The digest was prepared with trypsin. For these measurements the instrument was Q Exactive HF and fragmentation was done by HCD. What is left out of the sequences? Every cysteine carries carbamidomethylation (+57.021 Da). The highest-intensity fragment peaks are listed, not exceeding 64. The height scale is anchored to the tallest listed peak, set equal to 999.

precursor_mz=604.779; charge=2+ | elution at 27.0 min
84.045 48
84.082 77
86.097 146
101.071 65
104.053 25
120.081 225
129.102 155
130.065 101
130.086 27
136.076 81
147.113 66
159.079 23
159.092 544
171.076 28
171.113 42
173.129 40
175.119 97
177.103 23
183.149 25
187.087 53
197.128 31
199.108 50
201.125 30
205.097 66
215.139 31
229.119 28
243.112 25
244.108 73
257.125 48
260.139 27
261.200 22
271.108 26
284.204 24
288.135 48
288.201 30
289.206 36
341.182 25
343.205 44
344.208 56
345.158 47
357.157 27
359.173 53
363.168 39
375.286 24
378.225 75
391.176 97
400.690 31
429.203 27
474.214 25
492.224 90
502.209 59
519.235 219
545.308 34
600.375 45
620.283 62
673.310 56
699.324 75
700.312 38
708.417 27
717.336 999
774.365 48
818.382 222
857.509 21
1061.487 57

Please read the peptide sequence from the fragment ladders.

For the precursor at m/z 604.779 in charge state 2+, the neutral mass is 1207.543 Da.

Beginning at water plus a proton (19.018), read the y ions from the C-terminus:
y1 175.119: +156.101 = R
y(n) 519.235: +344.116 = residues not identified by this step
y(n) 620.283: +101.048 = T
y(n) 717.336: +97.053 = P
y(n) 818.382: +101.046 = T
y(n) 1061.487: +243.105 = a gap (could be D + K, or D + Q, or E + N, or G + W, in either order)
Remaining mass between the last y ion and MH+: 147.06 = F

b series, read from the N-terminus, beginning at a proton (1.007):
b2 205.097: +204.090 = a gap (could be F + G, in either order)
b3 391.176: +186.079 = W
b4 492.224: +101.048 = T

Between the cleavages of b 205.097 and y 1061.487, by the precursor mass: 57.03 = G

Reading, N- to C-terminus: FGWTPT{344.116}R (unresolved stretches are given as masses).

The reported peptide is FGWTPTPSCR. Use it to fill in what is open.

Gap 344.116 -> PSC(cam) (344.115)
The whole peptide comes to 1207.544 Da, against 1207.543 measured.

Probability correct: 99%
Matched peaks: 120.081 = imm(F) | 159.092 = imm(W) | 171.113 = internal-TP-CO | 175.119 = y1 | 177.103 = a2 | 187.087 = b2-H2O | 199.108 = internal-TP | 205.097 = b2 | 244.108 = internal-GW | 260.139 = internal-WT-CO | 288.135 = internal-WT | 345.158 = internal-GWT | 359.173 = y6++ | 391.176 = b3 | 400.690 = y7-H2O++ | 474.214 = b4-H2O | 492.224 = b4 | 502.209 = y4-NH3 | 519.235 = y4 | 620.283 = y5 | 699.324 = y6-H2O | 700.312 = y6-NH3 | 717.336 = y6 | 818.382 = y7 | 1061.487 = y9